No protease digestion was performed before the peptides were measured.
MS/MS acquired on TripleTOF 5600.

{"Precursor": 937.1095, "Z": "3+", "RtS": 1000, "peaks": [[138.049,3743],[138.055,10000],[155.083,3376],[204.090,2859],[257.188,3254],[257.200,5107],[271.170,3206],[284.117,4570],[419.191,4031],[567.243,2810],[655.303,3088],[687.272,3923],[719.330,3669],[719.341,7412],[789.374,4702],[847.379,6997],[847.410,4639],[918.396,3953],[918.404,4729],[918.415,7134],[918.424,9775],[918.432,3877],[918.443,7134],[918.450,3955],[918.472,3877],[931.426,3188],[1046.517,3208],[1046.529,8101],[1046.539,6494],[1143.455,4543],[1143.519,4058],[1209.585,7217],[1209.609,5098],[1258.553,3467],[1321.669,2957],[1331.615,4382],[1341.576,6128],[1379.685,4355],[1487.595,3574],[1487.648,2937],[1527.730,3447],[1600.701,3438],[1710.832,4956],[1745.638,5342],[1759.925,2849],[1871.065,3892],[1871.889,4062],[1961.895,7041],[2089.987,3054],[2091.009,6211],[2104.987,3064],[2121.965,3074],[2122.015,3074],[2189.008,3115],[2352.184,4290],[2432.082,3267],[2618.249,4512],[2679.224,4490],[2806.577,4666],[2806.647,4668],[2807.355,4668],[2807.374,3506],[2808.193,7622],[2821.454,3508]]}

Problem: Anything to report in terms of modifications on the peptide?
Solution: Yes, cyclisation to pyroglutamate on the N-terminus.

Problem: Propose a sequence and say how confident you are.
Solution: [-17.0265]-QEGPEYWDRNTQIYKAQAQTDRE [99%]

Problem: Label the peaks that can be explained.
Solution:
y8 918.424
y10 1209.585
y7 847.379
b17 2091.009
b11-H2O 1341.576
b22^2 1331.615
y18^2 1143.519
y3 419.191
b6 687.272
y6 719.330
b12 1487.595
b10 1258.553
b13 1600.701
y9 1046.517
parent-NH3^3 931.426
y17-H2O 2104.987

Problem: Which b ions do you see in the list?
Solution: b6, b10, b12, b13, b17 and b22.

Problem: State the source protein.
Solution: HLA class I histocompatibility antigen, B alpha chain (HLA-B, P01889), residues 78 to 100.